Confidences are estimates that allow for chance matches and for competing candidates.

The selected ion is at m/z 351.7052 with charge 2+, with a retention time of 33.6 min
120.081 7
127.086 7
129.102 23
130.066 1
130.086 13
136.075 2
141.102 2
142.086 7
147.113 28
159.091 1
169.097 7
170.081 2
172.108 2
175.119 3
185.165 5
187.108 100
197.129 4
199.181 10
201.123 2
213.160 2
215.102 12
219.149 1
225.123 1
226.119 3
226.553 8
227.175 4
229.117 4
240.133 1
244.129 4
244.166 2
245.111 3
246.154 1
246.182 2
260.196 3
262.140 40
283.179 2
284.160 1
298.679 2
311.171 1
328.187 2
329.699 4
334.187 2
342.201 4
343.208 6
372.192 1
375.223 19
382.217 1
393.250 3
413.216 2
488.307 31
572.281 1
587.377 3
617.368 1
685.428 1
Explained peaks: 375.22 = y4; 488.31 = y5 +I; 587.38 = y6 +V; 215.10 = b2 +DV; 328.19 = b3 +I; 187.11 = a2; 185.17 = internal VI-28; 213.16 = internal VI
Possible identities:
- DVIVVAS [0.70]
Precursor neutral mass: 701.396 Da

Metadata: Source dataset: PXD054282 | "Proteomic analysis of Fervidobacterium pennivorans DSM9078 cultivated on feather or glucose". Sample: Fervidobacterium pennivorans DSM 9078. Recorded for this sample: strain: DSM 9078; genome: CP003260. For digestion, trypsin was used. Data acquired on Orbitrap Exploris 480.